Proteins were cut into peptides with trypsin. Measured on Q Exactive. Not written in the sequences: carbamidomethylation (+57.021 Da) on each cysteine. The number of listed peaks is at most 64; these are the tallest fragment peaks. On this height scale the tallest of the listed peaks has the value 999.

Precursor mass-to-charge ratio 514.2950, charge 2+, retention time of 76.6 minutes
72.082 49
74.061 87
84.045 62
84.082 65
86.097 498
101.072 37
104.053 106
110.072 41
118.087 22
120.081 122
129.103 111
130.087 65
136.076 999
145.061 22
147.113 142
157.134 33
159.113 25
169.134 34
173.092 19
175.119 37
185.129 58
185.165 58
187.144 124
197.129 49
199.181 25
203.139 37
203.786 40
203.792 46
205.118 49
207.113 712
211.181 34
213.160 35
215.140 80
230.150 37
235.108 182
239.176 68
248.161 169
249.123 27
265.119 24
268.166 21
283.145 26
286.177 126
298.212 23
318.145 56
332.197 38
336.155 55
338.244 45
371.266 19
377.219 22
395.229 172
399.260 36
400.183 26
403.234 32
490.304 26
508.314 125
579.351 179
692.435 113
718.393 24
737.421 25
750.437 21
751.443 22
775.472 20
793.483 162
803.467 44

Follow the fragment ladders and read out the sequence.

Precursor: m/z 514.2950; charge: 2+; neutral mass: 1026.575 Da.

Reading the y ions from the C-terminus, with water plus a proton (19.018) as the start:
y1 147.113: +128.095 = K
y2 248.161: +101.048 = T
y3 395.229: +147.068 = F
y4 508.314: +113.085 = L/I
y5 579.351: +71.037 = A
y6 692.435: +113.084 = L/I
y7 793.483: +101.048 = T
From the final y ion to the whole peptide (MH+): 234.10 = a gap, perhaps A + Y, or F + S, or H + P

b ladder, read from the N-terminal end, beginning with a proton (1.007):
b2 235.108: +234.101 = a gap, perhaps A + Y, or F + S, or H + P
b3 336.155: +101.047 = T

These steps get as far as {234.101}TLALFTK, leaving the gaps open. L = Leu or Ile.

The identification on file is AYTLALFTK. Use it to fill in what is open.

AY weighs 234.100, for the gap of 234.101.
Total: 1026.575 Da calculated, 1026.575 Da from the precursor.

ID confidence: very high, 99%
Marked peaks: imm T at 74.061; imm K-NH3 at 84.082; imm L/I at 86.097; imm F at 120.081; y1-H2O at 129.103; y1-NH3 at 130.087; imm Y at 136.076; y1 at 147.113; int. LA-CO at 157.134; int. LA at 185.129; int. TL-CO at 187.144; int. TL-H2O at 197.129; a2 at 207.113; int. TL at 215.140; y2-H2O at 230.150; b2 at 235.108; y2 at 248.161; int. FT at 249.123; int. YT at 265.119; int. TLA-H2O at 268.166; int. TLA at 286.177; int. LAL at 298.212; b3-H2O at 318.145; int. ALF at 332.197; b3 at 336.155; y3-H2O at 377.219; y3 at 395.229; int. TLAL at 399.260; y4-H2O at 490.304; y4 at 508.314; y5 at 579.351; y6 at 692.435; y7-H2O at 775.472; y7 at 793.483